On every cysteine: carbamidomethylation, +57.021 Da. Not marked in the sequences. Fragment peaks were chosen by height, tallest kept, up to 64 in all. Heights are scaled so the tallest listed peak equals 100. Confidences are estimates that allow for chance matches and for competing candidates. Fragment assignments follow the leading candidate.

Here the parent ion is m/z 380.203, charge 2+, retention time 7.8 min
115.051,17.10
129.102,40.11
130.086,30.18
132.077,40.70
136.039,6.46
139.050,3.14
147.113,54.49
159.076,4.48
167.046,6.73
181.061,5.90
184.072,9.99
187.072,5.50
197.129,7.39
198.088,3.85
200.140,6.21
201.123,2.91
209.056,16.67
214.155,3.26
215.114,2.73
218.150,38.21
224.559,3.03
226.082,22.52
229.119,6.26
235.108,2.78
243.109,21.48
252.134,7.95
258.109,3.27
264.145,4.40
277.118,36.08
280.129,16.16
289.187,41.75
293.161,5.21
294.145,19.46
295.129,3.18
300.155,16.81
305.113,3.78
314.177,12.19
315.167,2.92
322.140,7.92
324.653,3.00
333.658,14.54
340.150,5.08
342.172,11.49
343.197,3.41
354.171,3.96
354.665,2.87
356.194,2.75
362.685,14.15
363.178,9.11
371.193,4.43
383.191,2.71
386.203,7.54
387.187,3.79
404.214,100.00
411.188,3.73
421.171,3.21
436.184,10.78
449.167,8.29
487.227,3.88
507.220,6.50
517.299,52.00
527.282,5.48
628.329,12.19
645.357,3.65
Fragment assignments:
y1: 147.113
y2: 218.150
y3: 289.187
y4: 404.214
y5: 517.299
y6: 645.357
b2: 243.109
b3: 356.194
y1-H2O: 129.102
y1-NH3: 130.086
y2-H2O: 200.140
y2-NH3: 201.123
y4-H2O: 386.203
y4-NH3: 387.187
y6-NH3: 628.329
y6-H2O^2: 314.177
b2-NH3: 226.082
a2: 215.114
internal DA-CO: 159.076
internal DA: 187.072
internal ID: 229.119
internal DAA: 258.109
internal IDA: 300.155
internal IDAA: 371.193
Match: NQIDAAK [0.99]
Formula: C31H54N10O12; Monoisotopic mass: 758.3923 Da; Share of listed intensity explained: 59%; Bond coverage: 6 of 6; Measured neutral mass: 758.391 Da; Residues the ladder does not order: none

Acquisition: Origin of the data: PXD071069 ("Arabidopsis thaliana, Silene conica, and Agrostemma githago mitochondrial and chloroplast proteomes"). Experimental condition: organism: Arabidopsis thaliana; strain: Col-0; material: purified chloroplasts from rosette leaves; time: about 9 weeks after sowing; medium: potting mix, short day (10 h light); extract: PreOmics iST lysis, S-trap tryptic digest. The protease used was trypsin. Instrument used: Q Exactive HF. Fragmentation used: HCD.